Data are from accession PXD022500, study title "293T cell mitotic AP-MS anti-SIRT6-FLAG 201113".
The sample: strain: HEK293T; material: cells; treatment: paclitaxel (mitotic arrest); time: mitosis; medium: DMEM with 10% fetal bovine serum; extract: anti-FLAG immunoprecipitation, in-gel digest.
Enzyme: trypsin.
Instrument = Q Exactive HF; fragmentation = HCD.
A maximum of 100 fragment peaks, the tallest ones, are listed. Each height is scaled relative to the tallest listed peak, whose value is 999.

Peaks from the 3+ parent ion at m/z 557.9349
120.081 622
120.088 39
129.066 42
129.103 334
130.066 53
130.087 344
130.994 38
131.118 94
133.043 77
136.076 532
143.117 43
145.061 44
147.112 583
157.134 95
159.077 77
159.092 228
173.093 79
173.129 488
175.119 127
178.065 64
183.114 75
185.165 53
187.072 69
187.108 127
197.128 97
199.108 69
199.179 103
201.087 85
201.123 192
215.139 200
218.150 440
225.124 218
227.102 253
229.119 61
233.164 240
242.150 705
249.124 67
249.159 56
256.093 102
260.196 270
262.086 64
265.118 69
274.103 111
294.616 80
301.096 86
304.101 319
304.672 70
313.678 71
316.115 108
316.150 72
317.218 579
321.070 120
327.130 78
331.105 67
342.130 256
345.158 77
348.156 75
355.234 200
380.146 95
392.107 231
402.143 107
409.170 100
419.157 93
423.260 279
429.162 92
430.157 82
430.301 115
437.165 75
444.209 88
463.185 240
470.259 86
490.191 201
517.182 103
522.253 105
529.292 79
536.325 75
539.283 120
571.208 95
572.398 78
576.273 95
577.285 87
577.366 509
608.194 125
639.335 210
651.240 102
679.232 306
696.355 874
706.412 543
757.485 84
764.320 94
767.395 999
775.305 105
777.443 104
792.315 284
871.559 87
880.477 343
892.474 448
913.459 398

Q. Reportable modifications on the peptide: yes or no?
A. Yes. Modification entry: carbamidomethylation on C3 and carbamidomethylation on C4.

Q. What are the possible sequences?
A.
1. WTC[+57.0215]C[+57.0215]ALLAGSEYLK, probability 0.99

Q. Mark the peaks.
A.
m/z 129.103: y1-H2O
m/z 130.087: y1-NH3
m/z 133.043: immonium C(cam)
m/z 136.076: immonium Y
m/z 147.112: y1
m/z 159.092: immonium W
m/z 242.150: internal-LAG
m/z 256.093: internal-GSE-H2O
m/z 260.196: y2
m/z 274.103: internal-GSE
m/z 345.158: internal-C[+57.0215]AL
m/z 355.234: internal-LLAG
m/z 380.146: internal-SEY
m/z 392.107: internal-C[+57.0215]C[+57.0215]A
m/z 423.260: y3
m/z 430.157: b3-H2O
m/z 437.165: internal-GSEY
m/z 608.194: b4
m/z 639.335: y5
m/z 651.240: a5
m/z 679.232: b5
m/z 696.355: y6
m/z 764.320: a6
m/z 767.395: y7
m/z 792.315: b6
m/z 880.477: y8

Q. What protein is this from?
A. Eukaryotic translation initiation factor 3 subunit D (EIF3D, O15371), residues 435 to 448.

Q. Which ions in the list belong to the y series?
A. y1, y2, y3, y5, y6, y7 and y8.

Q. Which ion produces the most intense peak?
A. The peak at m/z 767.395 comes from y7, that is, the last 7 residues (AGSEYLK), charge 1+.

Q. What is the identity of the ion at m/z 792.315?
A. m/z 792.315 is assigned as b6, that is, the first 6 residues (WTCCAL), charge 1+.